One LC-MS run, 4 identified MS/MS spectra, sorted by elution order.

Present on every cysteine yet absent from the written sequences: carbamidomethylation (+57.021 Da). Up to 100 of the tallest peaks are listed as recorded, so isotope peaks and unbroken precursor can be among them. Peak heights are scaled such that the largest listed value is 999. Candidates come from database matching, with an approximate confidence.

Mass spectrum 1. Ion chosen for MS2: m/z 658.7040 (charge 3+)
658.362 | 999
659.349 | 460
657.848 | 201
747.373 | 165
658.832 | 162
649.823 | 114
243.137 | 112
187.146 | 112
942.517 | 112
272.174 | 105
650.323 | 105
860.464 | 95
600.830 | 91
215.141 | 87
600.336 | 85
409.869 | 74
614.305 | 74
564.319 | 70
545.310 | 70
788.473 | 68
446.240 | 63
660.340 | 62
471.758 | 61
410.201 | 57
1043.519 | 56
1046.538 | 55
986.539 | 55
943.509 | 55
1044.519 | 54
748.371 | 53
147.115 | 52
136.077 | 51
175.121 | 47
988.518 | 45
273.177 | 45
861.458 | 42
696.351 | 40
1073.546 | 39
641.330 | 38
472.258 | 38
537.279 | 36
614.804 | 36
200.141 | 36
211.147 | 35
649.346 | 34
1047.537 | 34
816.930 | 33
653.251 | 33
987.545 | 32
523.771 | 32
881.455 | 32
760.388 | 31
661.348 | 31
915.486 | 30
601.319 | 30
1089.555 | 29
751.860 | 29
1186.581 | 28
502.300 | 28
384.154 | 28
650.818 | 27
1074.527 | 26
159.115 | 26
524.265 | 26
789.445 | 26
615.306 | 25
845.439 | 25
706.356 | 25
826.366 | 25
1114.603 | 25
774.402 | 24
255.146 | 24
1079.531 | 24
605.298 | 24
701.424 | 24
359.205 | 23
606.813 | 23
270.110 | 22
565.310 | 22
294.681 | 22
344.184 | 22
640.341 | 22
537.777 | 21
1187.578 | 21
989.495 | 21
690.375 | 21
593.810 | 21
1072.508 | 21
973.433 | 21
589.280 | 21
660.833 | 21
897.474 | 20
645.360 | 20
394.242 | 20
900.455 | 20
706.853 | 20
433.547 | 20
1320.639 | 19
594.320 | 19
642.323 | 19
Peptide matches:
#1 KAPPPPISPTQLSDVSSPR: 99%
Labelled peaks:
175.12 y1
272.17 y2
359.21 y3
446.24 y4
545.31 y5
660.34 y6
747.37 y7
860.46 y8
988.52 y9
1089.56 y10
593.81 y11^2+
200.14 b2
394.24 b4
294.68 b6^2+
701.42 b7
788.47 b8
255.15 y2-NH3
642.32 y6-H2O
1072.51 y10-NH3
987.55 precursor^2+
273.18 y2 isotope
661.35 y6 isotope
748.37 y7 isotope

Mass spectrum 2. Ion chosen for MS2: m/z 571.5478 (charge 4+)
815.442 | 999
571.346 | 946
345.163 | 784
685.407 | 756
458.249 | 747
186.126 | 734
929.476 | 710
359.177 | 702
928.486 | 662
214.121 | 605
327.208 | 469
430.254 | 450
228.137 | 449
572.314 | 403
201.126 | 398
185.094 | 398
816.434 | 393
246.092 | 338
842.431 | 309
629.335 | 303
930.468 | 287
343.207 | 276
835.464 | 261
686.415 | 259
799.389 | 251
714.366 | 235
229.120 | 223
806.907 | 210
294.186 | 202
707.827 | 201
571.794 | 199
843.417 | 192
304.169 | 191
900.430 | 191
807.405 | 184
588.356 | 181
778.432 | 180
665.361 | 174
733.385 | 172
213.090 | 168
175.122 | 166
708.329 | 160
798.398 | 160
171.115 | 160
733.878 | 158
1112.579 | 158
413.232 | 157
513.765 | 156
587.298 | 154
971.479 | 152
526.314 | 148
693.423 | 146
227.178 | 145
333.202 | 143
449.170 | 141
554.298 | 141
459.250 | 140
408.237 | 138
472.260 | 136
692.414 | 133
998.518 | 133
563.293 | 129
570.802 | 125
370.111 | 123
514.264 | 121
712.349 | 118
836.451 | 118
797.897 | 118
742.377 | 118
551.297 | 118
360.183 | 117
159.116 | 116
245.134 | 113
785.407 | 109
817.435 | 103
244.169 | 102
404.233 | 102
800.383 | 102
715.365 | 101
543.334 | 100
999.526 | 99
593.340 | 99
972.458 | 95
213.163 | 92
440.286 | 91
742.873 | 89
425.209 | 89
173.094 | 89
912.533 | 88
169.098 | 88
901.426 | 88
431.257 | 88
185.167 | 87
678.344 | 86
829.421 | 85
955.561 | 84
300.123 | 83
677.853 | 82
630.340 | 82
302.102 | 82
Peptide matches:
#1 HLDGKDENFAATDAIPSNVLR: 90%
Labelled peaks:
175.12 y1
588.36 y5
685.41 y6
343.21 y6^2+
678.34 y19^3+
551.30 b5
707.83 b13^2+
686.42 y6 isotope
708.33 b13^2+ isotope

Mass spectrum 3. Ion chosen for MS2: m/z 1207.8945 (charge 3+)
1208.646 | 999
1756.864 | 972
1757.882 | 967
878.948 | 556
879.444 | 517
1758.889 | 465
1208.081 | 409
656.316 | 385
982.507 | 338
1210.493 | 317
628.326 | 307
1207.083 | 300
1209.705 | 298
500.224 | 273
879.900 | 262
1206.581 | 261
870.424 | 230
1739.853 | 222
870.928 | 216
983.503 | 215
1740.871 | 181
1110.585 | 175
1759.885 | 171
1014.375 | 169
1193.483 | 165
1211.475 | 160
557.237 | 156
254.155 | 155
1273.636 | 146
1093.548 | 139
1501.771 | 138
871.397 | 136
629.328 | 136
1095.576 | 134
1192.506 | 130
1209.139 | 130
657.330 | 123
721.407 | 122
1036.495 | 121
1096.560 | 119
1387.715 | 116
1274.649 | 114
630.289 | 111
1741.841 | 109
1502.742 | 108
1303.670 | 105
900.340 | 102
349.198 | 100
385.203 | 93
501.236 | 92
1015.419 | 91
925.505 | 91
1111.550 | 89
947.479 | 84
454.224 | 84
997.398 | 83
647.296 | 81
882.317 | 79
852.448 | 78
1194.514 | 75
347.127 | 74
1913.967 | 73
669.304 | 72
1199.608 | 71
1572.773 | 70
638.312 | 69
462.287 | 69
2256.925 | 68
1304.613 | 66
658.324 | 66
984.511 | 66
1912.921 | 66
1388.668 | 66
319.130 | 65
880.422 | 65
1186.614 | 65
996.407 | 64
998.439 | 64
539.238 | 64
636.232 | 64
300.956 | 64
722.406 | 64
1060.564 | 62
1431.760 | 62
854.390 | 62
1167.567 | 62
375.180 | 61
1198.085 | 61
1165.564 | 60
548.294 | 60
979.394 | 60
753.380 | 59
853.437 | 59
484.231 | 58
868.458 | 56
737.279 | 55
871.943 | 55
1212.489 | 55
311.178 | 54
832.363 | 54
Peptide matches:
#1 CWSSDTYNPVPGVMDGVPSANNYQGGFGTTLMAK: 90%
Labelled peaks:
349.20 y3
462.29 y4
721.41 y7
868.46 y8
925.51 y9
982.51 y10
1110.59 y11
1273.64 y12
1572.77 y15
1756.86 y17
1912.92 y19
1304.61 y26^2+
347.13 b2
900.34 b7
1014.38 b8
1210.49 b10
1093.55 y11-NH3
628.33 y12-H2O^2+
1739.85 y17-NH3
870.42 y17-NH3^2+
1198.09 y24-NH3^2+
882.32 b7-H2O
1192.51 b10-H2O
1193.48 b10-NH3
319.13 a2
500.22 int(PGVMD)
722.41 y7 isotope
870.93 y17-NH3^2+ isotope
983.50 y10 isotope
984.51 y10 2nd isotope
1274.65 y12 isotope
1757.88 y17 isotope
1758.89 y17 2nd isotope
1759.89 y17 3rd isotope

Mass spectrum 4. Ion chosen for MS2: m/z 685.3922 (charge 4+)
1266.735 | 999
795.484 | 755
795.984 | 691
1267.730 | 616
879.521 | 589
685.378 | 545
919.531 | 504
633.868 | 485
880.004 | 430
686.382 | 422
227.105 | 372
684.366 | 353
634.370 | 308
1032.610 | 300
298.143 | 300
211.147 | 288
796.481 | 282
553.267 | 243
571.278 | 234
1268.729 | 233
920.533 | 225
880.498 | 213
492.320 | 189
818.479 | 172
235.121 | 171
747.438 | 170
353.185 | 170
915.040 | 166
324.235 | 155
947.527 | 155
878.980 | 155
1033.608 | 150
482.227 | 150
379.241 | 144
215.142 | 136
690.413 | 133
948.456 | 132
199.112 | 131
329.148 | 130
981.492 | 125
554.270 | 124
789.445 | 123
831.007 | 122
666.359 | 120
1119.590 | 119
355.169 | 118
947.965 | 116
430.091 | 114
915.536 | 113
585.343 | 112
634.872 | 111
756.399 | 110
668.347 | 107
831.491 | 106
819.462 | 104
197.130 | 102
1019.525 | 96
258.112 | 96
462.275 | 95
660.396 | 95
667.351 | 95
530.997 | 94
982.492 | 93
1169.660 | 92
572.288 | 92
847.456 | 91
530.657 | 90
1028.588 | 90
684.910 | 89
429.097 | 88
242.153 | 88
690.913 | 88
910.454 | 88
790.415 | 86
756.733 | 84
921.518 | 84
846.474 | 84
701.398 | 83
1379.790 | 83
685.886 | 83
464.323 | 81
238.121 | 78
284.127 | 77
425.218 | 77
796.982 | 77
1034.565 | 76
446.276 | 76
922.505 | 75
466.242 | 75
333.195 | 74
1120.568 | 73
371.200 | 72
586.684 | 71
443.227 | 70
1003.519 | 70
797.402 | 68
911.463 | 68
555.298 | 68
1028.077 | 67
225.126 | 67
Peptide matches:
#1 ELQEALPEAPAPLLPHITATSLLGTR: 99%
Labelled peaks:
333.20 y3
446.28 y4
747.44 y7
818.48 y8
919.53 y9
1032.61 y10
1169.66 y11
585.34 y11^2+
1266.74 y12
633.87 y12^2+
1379.79 y13
690.41 y13^2+
795.48 y15^2+
530.66 y15^3+
831.01 y16^2+
879.52 y17^2+
586.68 y17^3+
915.04 y18^2+
1028.08 y20^2+
371.20 b3
571.28 b5
910.45 b8
981.49 b9
225.13 b2-H2O
353.19 b3-H2O
482.23 b4-H2O
553.27 b5-H2O
666.36 b6-H2O
215.14 a2
211.15 int(LP)
227.11 int(PE)
235.12 int(PH)
242.15 int(LQ)
258.11 int(QE)
298.14 int(PEA)
329.15 int(QEA)
492.32 int(PAPLL)
554.27 b5-H2O isotope
634.37 y12^2+ isotope
634.87 y12^2+ 2nd isotope
690.91 y13^2+ isotope
795.98 y15^2+ isotope
796.48 y15^2+ 2nd isotope
796.98 y15^2+ 3rd isotope
911.46 b8 isotope
915.54 y18^2+ isotope
920.53 y9 isotope
982.49 b9 isotope
1028.59 y20^2+ isotope
1033.61 y10 isotope
1267.73 y12 isotope
1268.73 y12 2nd isotope

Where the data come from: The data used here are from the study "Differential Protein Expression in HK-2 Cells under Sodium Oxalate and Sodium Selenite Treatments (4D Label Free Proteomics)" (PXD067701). Sample source (organism): Homo sapiens. The sample: strain: HK-2; material: cells. Digestion: trypsin. The peptide ions were fragmented by HCD; the mass spectrometer was Q Exactive.